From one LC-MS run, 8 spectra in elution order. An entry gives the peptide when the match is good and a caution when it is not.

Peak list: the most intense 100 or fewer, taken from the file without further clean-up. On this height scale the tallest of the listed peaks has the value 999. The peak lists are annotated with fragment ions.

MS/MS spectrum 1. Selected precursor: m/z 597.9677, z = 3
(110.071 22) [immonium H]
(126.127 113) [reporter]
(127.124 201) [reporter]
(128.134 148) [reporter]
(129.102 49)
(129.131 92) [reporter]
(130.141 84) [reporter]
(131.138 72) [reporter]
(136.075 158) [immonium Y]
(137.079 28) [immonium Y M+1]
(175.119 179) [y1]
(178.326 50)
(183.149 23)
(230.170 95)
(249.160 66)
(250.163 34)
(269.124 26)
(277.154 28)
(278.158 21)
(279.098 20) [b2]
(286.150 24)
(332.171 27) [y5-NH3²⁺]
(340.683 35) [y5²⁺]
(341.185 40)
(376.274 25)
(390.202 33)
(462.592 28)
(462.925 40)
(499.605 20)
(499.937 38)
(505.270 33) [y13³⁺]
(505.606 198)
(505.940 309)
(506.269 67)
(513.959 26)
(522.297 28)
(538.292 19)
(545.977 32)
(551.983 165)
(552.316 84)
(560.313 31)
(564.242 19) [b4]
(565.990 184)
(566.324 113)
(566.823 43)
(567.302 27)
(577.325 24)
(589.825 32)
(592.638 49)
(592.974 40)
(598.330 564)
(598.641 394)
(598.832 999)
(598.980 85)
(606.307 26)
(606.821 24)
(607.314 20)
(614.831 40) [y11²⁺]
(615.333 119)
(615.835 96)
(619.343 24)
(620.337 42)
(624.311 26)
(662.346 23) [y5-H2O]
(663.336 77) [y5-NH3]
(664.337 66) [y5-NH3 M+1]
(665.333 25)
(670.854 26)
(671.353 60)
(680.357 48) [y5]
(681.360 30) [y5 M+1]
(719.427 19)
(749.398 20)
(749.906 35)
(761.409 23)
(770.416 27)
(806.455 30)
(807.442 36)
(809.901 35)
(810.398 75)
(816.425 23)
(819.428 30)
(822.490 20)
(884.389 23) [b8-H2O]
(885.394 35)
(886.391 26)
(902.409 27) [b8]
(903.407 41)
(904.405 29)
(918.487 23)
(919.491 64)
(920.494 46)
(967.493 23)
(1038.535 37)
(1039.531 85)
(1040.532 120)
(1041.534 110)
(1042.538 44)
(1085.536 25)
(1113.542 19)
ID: YDERPGPSPLPHRDR [high]

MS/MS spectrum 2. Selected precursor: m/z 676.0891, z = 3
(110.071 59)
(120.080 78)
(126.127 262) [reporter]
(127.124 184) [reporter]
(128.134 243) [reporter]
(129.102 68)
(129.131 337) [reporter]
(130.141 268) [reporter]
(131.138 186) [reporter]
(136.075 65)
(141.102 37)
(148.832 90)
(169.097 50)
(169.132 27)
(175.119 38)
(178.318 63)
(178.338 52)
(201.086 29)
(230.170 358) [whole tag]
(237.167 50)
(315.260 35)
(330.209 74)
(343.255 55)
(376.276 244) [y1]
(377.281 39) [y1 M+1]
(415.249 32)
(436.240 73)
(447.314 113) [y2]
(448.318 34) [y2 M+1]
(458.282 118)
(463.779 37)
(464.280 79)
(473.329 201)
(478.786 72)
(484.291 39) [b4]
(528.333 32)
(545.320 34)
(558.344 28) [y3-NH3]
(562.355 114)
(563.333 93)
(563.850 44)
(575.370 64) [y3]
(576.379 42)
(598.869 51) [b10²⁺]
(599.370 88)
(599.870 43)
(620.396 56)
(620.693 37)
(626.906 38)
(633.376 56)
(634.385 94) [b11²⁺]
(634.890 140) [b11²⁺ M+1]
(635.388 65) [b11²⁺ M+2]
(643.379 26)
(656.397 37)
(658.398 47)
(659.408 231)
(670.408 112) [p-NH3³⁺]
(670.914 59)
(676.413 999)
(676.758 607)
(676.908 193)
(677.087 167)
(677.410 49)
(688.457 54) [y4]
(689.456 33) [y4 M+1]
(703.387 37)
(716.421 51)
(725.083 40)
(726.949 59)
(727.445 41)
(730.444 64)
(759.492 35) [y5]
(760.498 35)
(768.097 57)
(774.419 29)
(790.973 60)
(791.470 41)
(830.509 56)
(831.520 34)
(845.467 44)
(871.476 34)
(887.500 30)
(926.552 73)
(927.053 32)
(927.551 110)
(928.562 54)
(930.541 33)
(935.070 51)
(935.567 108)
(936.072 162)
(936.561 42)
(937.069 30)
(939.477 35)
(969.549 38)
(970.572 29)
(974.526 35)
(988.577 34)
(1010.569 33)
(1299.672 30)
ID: LRVDK[TMT6plex]AAAAAAALQAK[TMT6plex] [fairly high]

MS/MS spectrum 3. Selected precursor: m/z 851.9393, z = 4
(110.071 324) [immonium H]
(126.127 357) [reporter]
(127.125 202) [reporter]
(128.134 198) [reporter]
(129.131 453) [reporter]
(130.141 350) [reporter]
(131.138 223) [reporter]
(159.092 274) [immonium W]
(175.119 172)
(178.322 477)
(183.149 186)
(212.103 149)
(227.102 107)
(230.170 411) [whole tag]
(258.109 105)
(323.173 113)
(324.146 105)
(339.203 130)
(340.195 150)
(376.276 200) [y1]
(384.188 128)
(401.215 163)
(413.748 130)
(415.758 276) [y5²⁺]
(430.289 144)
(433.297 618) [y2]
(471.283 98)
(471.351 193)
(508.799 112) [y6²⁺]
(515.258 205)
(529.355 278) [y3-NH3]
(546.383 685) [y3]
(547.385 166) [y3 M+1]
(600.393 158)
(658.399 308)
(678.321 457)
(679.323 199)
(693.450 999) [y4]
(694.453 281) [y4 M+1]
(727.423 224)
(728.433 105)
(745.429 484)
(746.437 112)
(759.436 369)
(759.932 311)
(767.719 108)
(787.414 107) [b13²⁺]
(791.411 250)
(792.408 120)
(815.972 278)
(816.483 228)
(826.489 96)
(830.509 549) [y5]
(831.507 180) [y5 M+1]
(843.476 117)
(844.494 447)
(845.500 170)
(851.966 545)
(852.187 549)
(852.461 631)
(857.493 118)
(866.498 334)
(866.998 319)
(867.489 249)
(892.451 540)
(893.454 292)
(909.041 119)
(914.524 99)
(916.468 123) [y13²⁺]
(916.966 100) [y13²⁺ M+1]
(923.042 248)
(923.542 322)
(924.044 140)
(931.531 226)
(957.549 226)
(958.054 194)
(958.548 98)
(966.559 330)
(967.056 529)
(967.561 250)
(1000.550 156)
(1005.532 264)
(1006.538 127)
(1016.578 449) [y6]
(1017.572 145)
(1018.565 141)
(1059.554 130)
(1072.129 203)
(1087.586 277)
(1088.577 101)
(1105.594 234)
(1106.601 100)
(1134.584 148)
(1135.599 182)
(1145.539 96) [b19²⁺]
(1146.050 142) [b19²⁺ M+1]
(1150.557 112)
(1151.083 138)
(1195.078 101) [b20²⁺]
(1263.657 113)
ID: SLVESVSSSPNK[TMT6plex]ESNEEEQVWHFLGK[TMT6plex] [fairly high]

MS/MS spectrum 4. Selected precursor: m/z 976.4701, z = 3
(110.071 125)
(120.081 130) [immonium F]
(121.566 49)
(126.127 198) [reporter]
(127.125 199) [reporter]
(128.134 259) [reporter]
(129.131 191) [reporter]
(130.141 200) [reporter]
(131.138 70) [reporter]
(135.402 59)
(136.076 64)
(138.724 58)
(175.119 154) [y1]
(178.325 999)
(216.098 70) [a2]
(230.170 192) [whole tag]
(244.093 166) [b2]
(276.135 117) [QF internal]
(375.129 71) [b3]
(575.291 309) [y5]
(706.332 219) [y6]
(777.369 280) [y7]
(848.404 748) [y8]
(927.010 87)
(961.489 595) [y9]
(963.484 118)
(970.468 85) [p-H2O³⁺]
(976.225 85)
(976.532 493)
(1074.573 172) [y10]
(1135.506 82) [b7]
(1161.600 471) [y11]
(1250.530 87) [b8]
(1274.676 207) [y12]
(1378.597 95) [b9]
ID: NEMNC[Carbamidomethyl]K[TMT6plex]EDQFQLSLLAAMGNTQR [high]

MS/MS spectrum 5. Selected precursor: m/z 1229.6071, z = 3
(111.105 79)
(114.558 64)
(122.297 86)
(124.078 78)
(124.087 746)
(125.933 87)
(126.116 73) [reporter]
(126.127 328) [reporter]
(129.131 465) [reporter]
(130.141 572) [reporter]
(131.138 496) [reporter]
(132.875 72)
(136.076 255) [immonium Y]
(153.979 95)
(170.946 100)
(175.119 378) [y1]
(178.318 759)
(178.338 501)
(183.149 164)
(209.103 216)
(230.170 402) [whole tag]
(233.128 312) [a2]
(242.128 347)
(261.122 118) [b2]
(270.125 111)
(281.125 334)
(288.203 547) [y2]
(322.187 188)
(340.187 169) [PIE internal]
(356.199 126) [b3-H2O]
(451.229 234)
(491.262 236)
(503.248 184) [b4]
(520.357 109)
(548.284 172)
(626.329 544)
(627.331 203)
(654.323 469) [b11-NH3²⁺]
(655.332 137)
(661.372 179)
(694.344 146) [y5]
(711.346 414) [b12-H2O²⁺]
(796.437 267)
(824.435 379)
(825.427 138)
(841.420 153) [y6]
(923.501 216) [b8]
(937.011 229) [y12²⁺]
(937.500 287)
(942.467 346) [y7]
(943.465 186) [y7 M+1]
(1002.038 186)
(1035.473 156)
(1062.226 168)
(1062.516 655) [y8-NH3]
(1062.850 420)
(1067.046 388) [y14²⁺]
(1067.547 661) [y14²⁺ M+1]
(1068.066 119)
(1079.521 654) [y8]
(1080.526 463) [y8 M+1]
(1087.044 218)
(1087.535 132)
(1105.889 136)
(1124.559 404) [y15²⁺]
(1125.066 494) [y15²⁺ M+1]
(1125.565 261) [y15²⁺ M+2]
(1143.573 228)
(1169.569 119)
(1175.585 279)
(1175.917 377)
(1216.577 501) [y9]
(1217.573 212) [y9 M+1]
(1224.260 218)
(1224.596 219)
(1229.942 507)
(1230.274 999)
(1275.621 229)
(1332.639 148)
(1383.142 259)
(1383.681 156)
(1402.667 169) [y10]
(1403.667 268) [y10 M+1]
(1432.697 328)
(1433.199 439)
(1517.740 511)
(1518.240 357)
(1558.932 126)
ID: YPIEHGIITNWDDMEK[TMT6plex]IWHHTFYNELR [high]

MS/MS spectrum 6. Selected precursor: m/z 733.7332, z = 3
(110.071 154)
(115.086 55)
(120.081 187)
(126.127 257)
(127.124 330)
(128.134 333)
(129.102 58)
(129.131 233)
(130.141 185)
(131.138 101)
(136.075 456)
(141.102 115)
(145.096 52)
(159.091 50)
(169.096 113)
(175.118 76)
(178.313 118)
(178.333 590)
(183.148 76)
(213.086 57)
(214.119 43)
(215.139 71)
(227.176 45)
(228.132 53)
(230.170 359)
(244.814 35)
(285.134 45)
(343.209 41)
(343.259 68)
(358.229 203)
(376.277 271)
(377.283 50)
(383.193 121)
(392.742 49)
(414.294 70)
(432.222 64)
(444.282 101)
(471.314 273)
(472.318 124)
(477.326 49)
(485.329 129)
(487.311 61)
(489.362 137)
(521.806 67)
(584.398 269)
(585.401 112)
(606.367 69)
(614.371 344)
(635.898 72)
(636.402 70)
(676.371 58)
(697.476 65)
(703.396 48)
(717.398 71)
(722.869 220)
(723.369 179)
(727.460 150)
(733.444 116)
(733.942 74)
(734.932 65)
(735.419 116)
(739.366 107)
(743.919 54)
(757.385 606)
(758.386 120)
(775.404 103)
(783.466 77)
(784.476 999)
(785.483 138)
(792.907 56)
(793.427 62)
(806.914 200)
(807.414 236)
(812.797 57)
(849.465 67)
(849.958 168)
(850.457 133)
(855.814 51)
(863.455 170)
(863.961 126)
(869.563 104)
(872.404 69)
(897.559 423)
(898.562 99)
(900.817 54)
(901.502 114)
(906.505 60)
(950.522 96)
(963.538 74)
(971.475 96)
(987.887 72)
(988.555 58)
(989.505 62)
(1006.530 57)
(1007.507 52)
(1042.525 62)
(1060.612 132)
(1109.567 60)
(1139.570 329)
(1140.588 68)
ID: unknown

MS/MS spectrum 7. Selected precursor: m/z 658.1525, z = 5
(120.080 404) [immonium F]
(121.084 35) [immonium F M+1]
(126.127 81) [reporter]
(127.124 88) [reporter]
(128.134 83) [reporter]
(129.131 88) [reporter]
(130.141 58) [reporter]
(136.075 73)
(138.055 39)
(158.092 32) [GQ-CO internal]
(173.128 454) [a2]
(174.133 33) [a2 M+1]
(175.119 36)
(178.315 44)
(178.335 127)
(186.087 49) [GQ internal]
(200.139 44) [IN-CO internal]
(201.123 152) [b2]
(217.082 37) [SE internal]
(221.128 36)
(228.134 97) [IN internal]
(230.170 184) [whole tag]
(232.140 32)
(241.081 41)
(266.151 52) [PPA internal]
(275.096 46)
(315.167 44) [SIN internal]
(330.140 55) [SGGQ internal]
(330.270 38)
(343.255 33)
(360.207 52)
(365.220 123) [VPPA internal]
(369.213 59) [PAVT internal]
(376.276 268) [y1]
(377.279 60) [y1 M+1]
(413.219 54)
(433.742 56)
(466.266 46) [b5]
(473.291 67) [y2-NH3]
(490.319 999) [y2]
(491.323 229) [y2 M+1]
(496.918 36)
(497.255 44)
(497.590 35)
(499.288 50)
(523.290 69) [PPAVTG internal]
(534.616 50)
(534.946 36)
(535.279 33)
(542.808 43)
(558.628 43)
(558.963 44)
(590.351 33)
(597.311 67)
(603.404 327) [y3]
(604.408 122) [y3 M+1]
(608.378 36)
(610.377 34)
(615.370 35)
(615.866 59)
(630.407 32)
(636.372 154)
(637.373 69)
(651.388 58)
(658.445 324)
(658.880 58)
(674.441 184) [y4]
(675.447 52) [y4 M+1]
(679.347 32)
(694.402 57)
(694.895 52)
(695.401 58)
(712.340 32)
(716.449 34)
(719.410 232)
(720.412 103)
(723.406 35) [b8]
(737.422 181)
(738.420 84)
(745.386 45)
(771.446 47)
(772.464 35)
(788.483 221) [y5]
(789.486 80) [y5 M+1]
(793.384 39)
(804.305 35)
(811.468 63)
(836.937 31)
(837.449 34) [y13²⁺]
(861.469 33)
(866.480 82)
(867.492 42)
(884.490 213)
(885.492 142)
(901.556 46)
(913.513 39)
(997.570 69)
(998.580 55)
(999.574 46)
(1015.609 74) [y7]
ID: TVPPAVTGITFLSGGQSEEEASINLNAINK[TMT6plex] [fairly high]

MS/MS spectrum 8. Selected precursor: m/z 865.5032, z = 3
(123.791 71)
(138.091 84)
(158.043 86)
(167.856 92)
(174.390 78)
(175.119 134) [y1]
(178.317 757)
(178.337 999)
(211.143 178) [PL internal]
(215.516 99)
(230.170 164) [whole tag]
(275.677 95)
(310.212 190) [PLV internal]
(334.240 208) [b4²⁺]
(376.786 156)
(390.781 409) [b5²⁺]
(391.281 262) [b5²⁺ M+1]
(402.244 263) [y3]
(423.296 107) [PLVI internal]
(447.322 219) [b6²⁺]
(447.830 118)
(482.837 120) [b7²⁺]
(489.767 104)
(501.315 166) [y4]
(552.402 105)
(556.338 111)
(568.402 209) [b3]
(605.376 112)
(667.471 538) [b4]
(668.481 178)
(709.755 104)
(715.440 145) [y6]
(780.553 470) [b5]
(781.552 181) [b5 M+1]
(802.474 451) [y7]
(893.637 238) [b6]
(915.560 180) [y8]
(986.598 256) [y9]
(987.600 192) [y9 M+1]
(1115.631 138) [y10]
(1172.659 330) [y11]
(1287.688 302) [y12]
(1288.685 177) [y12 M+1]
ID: K[TMT6plex]PLVIIAEDVDGEALSTLVLNR [medium]; [TMT6plex]-KPLVIIAEDVDGEALSTLVLNR [very low]
Localization is not certain.

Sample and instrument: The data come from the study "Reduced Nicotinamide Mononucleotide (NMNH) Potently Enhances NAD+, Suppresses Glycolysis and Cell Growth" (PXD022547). Organism of origin: Homo sapiens. The sample: material: cultured cells. The sample was digested using trypsin. Setup: Orbitrap Fusion Lumos, HCD.